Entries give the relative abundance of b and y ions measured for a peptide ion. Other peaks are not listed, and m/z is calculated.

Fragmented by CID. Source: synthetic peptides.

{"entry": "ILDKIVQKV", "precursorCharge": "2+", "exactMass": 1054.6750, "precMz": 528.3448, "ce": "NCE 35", "ms2": [[227.175, 34, "b2"], [246.181, 31, "y2"], [342.202, 19, "b3"], [357.747, 32, "y6²⁺"], [374.240, 12, "y3"], [405.758, 2, "b7²⁺"], [415.261, 48, "y7²⁺"], [469.805, 32, "b8²⁺"], [470.297, 34, "b4"], [471.803, 77, "y8²⁺"], [473.308, 34, "y4"], [583.381, 31, "b5"], [586.392, 33, "y5"], [682.450, 44, "b6"], [714.487, 32, "y6"], [810.508, 86, "b7"], [829.514, 100, "y7"], [938.603, 7, "b8"], [942.598, 10, "y8"]]}

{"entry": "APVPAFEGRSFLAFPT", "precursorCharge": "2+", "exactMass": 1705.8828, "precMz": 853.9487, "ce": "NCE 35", "ms2": [[268.166, 2, "b3"], [364.187, 18, "y3"], [365.218, 4, "b4"], [435.224, 2, "y4"], [436.255, 2, "b5"], [548.308, 2, "y5"], [580.298, 1, "b11²⁺"], [583.324, 2, "b6"], [636.840, 18, "b12²⁺"], [672.359, 36, "b13²⁺"], [712.366, 6, "b7"], [720.370, 45, "y13²⁺"], [745.893, 100, "b14²⁺"], [769.904, 5, "y14²⁺"], [794.420, 18, "b15²⁺"], [925.489, 4, "b9"], [938.509, 1, "y8"], [995.531, 9, "y9"], [1012.521, 3, "b10"], [1124.573, 6, "y10"], [1159.589, 7, "b11"], [1271.642, 5, "y11"], [1272.674, 21, "b12"], [1342.679, 2, "y12"], [1343.711, 44, "b13"], [1439.732, 31, "y13"], [1490.779, 76, "b14"], [1538.800, 2, "y14"]]}

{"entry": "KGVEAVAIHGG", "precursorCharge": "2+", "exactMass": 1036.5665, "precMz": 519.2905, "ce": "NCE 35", "ms2": [[186.124, 2, "b2"], [270.120, 30, "y3"], [285.192, 4, "b3"], [312.677, 1, "y7²⁺"], [328.192, 2, "b7²⁺"], [377.198, 2, "y8²⁺"], [383.204, 7, "y4"], [384.734, 3, "b8²⁺"], [414.235, 6, "b4"], [426.732, 3, "y9²⁺"], [453.264, 74, "b9²⁺"], [454.241, 52, "y5"], [455.243, 8, "y10²⁺"], [481.775, 32, "b10²⁺"], [485.272, 14, "b5"], [553.309, 11, "y6"], [584.340, 15, "b6"], [624.346, 16, "y7"], [655.377, 18, "b7"], [753.389, 10, "y8"], [768.461, 100, "b8"], [852.457, 5, "y9"], [905.520, 2, "b9"], [909.479, 29, "y10"]]}

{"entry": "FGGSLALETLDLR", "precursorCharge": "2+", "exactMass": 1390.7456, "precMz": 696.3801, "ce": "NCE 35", "ms2": [[262.119, 2, "b3"], [288.203, 26, "y2"], [349.151, 3, "b4"], [403.230, 10, "y3"], [462.235, 13, "b5"], [516.314, 14, "y4"], [522.308, 1, "y9²⁺"], [533.272, 17, "b6"], [565.824, 1, "y10²⁺"], [594.335, 2, "y11²⁺"], [617.362, 40, "y5"], [622.846, 3, "y12²⁺"], [646.356, 12, "b7"], [746.404, 50, "y6"], [775.398, 13, "b8"], [859.488, 58, "y7"], [876.446, 3, "b9"], [930.525, 100, "y8"], [989.530, 5, "b10"], [1043.609, 9, "y9"], [1104.557, 27, "b11"], [1130.642, 3, "y10"], [1187.663, 1, "y11"], [1217.641, 3, "b12"], [1244.684, 2, "y12"]]}

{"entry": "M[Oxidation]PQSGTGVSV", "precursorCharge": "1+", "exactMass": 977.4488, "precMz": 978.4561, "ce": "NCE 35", "ms2": [[304.187, 3, "y3"], [373.154, 12, "b3"], [460.186, 15, "b4"], [462.256, 2, "y5"], [517.208, 10, "b5"], [519.277, 7, "y6"], [606.309, 25, "y7"], [618.255, 18, "b6"], [675.277, 10, "b7"], [734.368, 53, "y8"], [774.345, 100, "b8"], [831.421, 5, "y9"], [861.377, 45, "b9"]]}

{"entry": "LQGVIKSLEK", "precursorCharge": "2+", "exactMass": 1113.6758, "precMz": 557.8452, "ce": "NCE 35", "ms2": [[242.150, 20, "b2"], [276.155, 2, "y2"], [299.171, 8, "b3"], [389.239, 2, "y3"], [398.240, 6, "b4"], [437.274, 19, "y8²⁺"], [476.271, 12, "y4"], [501.303, 19, "y9²⁺"], [511.324, 4, "b5"], [604.366, 13, "y5"], [639.419, 2, "b6"], [717.451, 32, "y6"], [816.519, 7, "y7"], [839.535, 4, "b8"], [873.540, 100, "y8"], [968.578, 14, "b9"]]}

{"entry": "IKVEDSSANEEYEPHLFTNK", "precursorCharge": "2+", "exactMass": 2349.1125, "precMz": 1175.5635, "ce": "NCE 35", "ms2": [[341.255, 2, "b3"], [362.203, 4, "y3"], [470.297, 2, "b4"], [509.272, 18, "y4"], [537.259, 1, "b10²⁺"], [585.324, 22, "b5"], [622.356, 10, "y5"], [672.356, 4, "b6"], [759.415, 8, "y6"], [760.854, 5, "y12²⁺"], [796.360, 2, "b14²⁺"], [830.425, 6, "b8"], [839.889, 15, "y14²⁺"], [856.468, 100, "y7"], [864.889, 6, "b15²⁺"], [883.405, 5, "y15²⁺"], [921.431, 6, "b16²⁺"], [940.919, 2, "y16²⁺"], [944.468, 10, "b9"], [985.510, 23, "y8"], [994.965, 7, "b17²⁺"], [1005.440, 7, "y17²⁺"], [1045.489, 13, "b18²⁺"], [1054.974, 21, "y18²⁺"], [1073.511, 13, "b10"], [1102.511, 28, "b19²⁺"], [1119.021, 12, "y19²⁺"], [1148.573, 24, "y9"], [1202.554, 9, "b11"], [1277.616, 20, "y10"], [1365.617, 17, "b12"], [1406.659, 8, "y11"], [1494.659, 70, "b13"], [1520.702, 17, "y12"], [1591.712, 12, "b14"], [1678.771, 7, "y14"], [1728.771, 8, "b15"], [1765.803, 37, "y15"], [1841.855, 20, "b16"], [1880.830, 10, "y16"], [1988.924, 7, "b17"]]}

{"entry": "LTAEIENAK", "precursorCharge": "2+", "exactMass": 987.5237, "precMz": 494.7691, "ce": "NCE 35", "ms2": [[147.113, 1, "y1"], [215.139, 26, "b2"], [286.176, 1, "b3"], [332.193, 7, "y3"], [387.703, 7, "y7²⁺"], [415.219, 11, "b4"], [438.227, 6, "y8²⁺"], [461.235, 19, "y4"], [528.303, 6, "b5"], [574.320, 22, "y5"], [657.345, 3, "b6"], [703.362, 20, "y6"], [774.399, 100, "y7"], [842.425, 2, "b8"], [875.447, 10, "y8"]]}

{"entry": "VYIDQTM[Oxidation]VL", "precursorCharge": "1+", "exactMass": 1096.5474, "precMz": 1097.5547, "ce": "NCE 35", "ms2": [[479.253, 3, "y4"], [491.250, 2, "b4"], [607.312, 3, "y5"], [619.309, 5, "b5"], [720.356, 7, "b6"], [722.339, 7, "y6"], [835.423, 14, "y7"], [867.392, 26, "b7"], [966.460, 100, "b8"]]}

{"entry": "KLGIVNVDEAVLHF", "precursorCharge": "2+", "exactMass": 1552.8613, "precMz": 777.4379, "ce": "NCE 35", "ms2": [[242.186, 1, "b2"], [303.145, 27, "y2"], [412.292, 7, "b4"], [416.229, 13, "y3"], [511.360, 9, "b5"], [515.298, 5, "y4"], [520.293, 3, "b10²⁺"], [569.827, 3, "b11²⁺"], [586.335, 7, "y5"], [625.403, 3, "b6"], [626.369, 2, "b12²⁺"], [628.338, 2, "y11²⁺"], [694.898, 100, "b13²⁺"], [713.390, 13, "y13²⁺"], [715.377, 18, "y6"], [724.472, 11, "b7"], [830.404, 19, "y7"], [839.499, 22, "b8"], [929.473, 9, "y8"], [968.541, 8, "b9"], [1039.578, 11, "b10"], [1043.516, 28, "y9"], [1138.647, 39, "b11"], [1142.584, 30, "y10"], [1251.731, 100, "b12"], [1255.668, 2, "y11"], [1312.690, 19, "y12"], [1425.774, 8, "y13"]]}